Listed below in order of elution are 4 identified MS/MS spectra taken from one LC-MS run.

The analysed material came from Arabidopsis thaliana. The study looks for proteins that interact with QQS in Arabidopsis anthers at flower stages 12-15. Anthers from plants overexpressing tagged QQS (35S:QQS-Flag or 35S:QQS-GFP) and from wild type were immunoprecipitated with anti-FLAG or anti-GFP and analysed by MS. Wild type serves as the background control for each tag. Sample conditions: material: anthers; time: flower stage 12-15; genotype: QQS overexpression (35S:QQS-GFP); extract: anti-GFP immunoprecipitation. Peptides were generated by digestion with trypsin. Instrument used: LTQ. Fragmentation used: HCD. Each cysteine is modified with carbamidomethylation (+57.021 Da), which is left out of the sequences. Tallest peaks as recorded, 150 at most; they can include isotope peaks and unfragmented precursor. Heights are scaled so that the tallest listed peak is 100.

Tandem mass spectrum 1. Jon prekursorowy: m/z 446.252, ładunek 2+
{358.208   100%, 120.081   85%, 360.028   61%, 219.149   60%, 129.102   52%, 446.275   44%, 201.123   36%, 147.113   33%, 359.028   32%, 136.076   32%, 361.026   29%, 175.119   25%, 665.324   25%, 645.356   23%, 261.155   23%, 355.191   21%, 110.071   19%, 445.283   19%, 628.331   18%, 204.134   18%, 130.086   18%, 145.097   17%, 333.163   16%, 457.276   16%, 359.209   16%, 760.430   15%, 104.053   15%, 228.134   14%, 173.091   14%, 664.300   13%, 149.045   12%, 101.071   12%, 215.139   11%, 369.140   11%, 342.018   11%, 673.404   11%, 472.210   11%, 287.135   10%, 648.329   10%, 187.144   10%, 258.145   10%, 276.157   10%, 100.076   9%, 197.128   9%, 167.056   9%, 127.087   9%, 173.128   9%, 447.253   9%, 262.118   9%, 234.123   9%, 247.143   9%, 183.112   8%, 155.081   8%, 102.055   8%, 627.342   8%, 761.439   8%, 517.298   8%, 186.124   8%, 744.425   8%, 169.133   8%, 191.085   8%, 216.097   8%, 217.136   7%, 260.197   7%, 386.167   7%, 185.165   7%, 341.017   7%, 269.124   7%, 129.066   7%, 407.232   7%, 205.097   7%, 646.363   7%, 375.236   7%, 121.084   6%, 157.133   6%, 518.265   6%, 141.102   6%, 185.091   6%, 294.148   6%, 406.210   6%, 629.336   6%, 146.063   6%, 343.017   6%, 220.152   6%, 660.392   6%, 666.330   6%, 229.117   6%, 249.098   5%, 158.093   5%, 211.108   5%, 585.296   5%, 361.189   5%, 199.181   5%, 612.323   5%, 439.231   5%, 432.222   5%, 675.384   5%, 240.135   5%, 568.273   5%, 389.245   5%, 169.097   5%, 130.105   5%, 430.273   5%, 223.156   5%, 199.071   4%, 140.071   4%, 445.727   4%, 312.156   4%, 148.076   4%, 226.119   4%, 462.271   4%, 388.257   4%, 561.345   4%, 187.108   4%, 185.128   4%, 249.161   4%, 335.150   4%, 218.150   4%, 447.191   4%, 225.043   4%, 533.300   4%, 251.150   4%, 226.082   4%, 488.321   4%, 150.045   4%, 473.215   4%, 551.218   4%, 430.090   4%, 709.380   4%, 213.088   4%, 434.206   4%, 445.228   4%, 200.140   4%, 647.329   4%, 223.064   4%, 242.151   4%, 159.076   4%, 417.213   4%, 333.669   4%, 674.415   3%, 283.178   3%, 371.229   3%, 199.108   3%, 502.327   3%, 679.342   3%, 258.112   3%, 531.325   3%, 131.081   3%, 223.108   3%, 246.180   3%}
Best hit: FVQEQIK, probability 95%
Mods: none
Chemical formula: C41H66N10O12
Cleavages seen: 6 of 6
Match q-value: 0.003
Annotated peaks: 120.08 immonium F | 219.15 a2 | 129.10 y1-H2O | 147.11 y1 | 645.36 y5 | 628.33 y5-NH3 | 130.09 y1-NH3 | 101.07 immonium Q | 247.14 b2 | 102.06 immonium E | 627.34 y5-H2O | 517.30 y4 | 744.43 y6 | 260.20 y2 | 386.17 int QEQ | 646.36 y5+i | 121.08 immonium F+i | 629.34 y5-NH3+i | 220.15 a2+i | 130.11 y1-H2O+i | 388.26 y3 | 371.23 y3-NH3

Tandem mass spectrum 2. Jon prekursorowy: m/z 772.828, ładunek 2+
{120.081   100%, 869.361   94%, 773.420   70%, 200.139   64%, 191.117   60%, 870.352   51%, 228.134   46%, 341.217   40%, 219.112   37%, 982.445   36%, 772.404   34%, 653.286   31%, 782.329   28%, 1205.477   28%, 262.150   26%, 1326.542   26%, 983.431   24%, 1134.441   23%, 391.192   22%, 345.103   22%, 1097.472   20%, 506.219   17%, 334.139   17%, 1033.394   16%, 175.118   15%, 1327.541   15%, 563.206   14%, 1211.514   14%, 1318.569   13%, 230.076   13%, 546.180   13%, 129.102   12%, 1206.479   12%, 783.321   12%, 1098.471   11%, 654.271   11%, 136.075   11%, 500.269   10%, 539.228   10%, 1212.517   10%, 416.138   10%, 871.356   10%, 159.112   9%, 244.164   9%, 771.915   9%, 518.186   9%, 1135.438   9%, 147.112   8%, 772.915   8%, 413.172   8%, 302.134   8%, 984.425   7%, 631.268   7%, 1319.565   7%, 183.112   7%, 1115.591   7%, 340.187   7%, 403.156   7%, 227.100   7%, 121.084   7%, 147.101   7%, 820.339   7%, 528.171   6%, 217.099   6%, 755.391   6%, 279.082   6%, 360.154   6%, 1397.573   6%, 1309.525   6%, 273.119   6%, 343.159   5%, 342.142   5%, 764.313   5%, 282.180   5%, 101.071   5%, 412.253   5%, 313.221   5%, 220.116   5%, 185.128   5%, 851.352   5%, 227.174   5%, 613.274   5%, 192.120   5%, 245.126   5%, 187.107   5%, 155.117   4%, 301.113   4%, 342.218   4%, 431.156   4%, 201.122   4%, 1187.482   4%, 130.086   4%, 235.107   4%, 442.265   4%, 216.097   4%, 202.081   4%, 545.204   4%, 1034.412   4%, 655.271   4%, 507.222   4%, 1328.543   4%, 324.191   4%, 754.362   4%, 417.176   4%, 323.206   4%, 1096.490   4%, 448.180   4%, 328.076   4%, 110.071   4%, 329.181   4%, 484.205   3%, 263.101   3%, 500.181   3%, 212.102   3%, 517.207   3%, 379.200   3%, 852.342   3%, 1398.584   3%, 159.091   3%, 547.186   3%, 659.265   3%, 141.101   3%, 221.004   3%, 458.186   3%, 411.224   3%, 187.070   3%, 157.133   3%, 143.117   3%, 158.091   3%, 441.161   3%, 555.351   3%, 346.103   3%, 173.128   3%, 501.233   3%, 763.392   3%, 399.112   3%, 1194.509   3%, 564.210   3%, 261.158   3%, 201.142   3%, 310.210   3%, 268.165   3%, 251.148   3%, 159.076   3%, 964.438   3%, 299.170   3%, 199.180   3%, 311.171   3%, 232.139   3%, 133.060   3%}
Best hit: FADNDLSEFDESR, probability 99%
Mods: none
Chemical formula: C65H93N17O27
Cleavages seen: 12 of 12
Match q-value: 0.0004
Peptide ends: one end was not made by the enzyme
Annotated peaks: 120.08 immonium F | 869.36 y7 | 191.12 a2 | 219.11 b2 | 982.45 y8 | 653.29 y5 | 782.33 y6 | 262.15 y2 | 1326.54 y11 | 391.19 y3 | 345.10 int DND | 1097.47 y9 | 506.22 y4 | 334.14 b3 | 175.12 y1 | 1327.54 y11+i | 563.21 b5 | 1211.51 y10 | 230.08 int DN | 546.18 b5-NH3 | 1098.47 y9+i | 1212.52 y10+i | 416.14 int ADND | 183.11 int LS-H2O | 121.08 immonium F+i | 1397.57 y12 | 1309.53 y11-NH3 | 343.16 int NDL | 764.31 precursor-NH3²⁺ | 220.12 b2+i | 851.35 y7-H2O | 192.12 a2+i | 245.13 y2-NH3 | 301.11 int ADN | 431.16 b4-NH3 | 201.12 int LS | 235.11 int FD-CO | 202.08 int DN-CO | 507.22 y4+i | 1328.54 y11+2i | 448.18 b4 | 263.10 int FD | 852.34 y7-NH3 | 1398.58 y12+i | 547.19 b5-NH3+i | 659.27 b6-NH3 | 458.19 int DNDL | 187.07 int AD | 158.09 y1-NH3 | 346.10 int DND+i | 173.13 int LS-CO | 564.21 b5+i | 159.08 int AD-CO | 964.44 y8-H2O

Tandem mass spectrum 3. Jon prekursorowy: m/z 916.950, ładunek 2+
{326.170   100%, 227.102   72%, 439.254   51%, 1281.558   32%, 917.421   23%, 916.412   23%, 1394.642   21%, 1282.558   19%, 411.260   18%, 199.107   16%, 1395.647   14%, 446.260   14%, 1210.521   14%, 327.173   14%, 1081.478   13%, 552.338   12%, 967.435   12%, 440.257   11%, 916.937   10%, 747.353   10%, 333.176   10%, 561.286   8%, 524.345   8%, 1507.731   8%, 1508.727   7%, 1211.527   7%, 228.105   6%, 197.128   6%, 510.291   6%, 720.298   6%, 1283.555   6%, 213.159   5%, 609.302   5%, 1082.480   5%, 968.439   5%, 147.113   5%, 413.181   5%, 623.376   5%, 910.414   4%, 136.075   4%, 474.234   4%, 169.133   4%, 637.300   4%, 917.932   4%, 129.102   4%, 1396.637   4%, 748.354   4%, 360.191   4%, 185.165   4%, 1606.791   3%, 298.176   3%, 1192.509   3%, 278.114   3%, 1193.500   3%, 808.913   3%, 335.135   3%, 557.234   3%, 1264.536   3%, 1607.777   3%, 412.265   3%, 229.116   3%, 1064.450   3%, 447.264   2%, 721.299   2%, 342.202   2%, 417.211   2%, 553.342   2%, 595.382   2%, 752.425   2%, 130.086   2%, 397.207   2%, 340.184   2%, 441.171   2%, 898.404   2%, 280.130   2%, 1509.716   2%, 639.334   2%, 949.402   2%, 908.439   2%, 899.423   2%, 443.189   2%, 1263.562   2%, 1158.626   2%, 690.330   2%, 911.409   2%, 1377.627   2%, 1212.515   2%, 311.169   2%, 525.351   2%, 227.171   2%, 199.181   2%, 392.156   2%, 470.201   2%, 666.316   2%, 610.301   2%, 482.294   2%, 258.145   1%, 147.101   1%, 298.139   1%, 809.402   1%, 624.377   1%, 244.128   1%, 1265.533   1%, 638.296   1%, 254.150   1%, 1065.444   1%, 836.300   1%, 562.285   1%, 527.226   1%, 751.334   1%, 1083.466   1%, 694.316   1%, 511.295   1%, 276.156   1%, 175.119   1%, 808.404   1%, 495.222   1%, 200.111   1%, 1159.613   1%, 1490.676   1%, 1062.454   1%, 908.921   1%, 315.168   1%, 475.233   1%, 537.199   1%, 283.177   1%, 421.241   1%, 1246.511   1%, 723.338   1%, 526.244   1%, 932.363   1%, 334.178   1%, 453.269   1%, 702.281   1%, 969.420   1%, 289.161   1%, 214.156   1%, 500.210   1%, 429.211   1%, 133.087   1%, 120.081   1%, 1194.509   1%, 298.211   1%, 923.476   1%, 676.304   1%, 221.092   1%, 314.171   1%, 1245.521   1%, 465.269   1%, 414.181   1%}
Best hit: PEVIIAENGYGEDLGEK, probability 99%
Mods: none
Chemical formula: C80H125N19O30
Cleavages seen: 15 of 16
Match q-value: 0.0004
Peptide ends: one end was not made by the enzyme
Annotated peaks: 326.17 b3 | 227.10 b2 | 439.25 b4 | 1281.56 y12 | 1394.64 y13 | 1282.56 y12+i | 411.26 a4 | 199.11 a2 | 1395.65 y13+i | 446.26 y4 | 1210.52 y11 | 327.17 b3+i | 1081.48 y10 | 552.34 b5 | 967.44 y9 | 440.26 b4+i | 747.35 y7 | 333.18 y3 | 561.29 y5 | 524.35 a5 | 1507.73 y14 | 1508.73 y14+i | 1211.53 y11+i | 228.11 b2+i | 1283.56 y12+2i | 213.16 int VI | 1082.48 y10+i | 968.44 y9+i | 147.11 y1 | 623.38 b6 | 910.41 y8 | 136.08 immonium Y | 129.10 y1-H2O | 748.35 y7+i | 185.17 int VI-CO | 1606.79 y15 | 298.18 a3 | 1192.51 y11-H2O | 278.11 int GYG | 335.14 int NGY | 1264.54 y12-NH3 | 412.27 a4+i | 229.12 int EV | 1064.45 y10-NH3 | 447.26 y4+i | 342.20 int EVI | 553.34 b5+i | 595.38 a6 | 752.43 b7 | 130.09 y1-NH3 | 908.44 precursor-NH3²⁺ | 690.33 y6 | 525.35 a5+i | 392.16 int NGYG | 258.15 y2-H2O | 624.38 b6+i | 1265.53 y12-NH3+i | 1065.44 y10-NH3+i | 562.29 y5+i | 276.16 y2 | 200.11 a2+i | 315.17 y3-H2O | 421.24 b4-H2O | 334.18 y3+i | 298.21 int IIA | 923.48 b9 | 221.09 int GY | 314.17 int IAE

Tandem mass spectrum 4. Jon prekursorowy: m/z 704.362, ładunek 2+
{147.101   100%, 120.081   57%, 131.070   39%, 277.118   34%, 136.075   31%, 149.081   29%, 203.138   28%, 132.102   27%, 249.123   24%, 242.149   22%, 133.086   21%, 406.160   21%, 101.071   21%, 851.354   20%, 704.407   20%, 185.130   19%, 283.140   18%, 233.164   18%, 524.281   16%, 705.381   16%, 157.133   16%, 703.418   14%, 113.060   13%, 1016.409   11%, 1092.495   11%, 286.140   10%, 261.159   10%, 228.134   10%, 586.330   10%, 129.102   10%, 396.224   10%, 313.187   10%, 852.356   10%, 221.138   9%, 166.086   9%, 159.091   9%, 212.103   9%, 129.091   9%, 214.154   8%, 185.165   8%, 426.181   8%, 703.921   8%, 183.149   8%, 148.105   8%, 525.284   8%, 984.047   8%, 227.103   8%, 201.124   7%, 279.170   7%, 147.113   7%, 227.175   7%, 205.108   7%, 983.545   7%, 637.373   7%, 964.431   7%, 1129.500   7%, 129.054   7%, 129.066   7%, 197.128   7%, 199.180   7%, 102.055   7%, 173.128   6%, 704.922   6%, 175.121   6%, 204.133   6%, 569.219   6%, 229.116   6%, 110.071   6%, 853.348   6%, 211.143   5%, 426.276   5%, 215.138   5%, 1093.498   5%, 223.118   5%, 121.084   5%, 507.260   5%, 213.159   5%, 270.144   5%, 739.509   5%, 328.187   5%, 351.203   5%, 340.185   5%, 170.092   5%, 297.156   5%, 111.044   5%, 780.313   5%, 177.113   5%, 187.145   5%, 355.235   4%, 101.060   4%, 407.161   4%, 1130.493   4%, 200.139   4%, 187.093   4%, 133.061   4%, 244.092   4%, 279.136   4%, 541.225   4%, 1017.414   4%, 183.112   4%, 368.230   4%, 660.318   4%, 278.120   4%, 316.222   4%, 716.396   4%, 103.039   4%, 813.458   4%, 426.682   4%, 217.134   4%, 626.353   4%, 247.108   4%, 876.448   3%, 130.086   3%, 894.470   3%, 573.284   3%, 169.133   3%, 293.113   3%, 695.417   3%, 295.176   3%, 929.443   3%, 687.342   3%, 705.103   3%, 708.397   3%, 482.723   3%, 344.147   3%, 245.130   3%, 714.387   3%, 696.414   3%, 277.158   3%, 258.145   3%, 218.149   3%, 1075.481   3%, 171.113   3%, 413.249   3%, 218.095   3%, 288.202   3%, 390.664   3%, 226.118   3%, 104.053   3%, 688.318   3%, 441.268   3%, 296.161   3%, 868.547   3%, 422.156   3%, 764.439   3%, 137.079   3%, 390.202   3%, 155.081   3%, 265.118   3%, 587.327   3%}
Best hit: FEEYPNALQIAL, probability 99%
Mods: none
Chemical formula: C66H98N14O20
Cleavages seen: 9 of 11
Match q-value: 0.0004
Taxon: Arabidopsis thaliana
Peptide ends: one end was not made by the enzyme
Annotated peaks: 120.08 immonium F | 277.12 b2 | 136.08 immonium Y | 203.14 y2 | 132.10 y1 | 249.12 a2 | 406.16 b3 | 101.07 immonium Q | 851.35 b7 | 283.14 int PNA | 524.28 int PNALQ | 1092.50 b9 | 396.22 int PNAL | 313.19 int ALQ | 852.36 b7+i | 525.28 int PNALQ+i | 964.43 b8 | 102.06 immonium E | 569.22 b4 | 1093.50 b9+i | 121.08 immonium F+i | 780.31 b6 | 355.24 int LQI | 407.16 b3+i | 541.23 a4 | 278.12 b2+i | 316.22 y3 | 1075.48 b9-NH3 | 422.16 int EEY | 137.08 immonium Y+i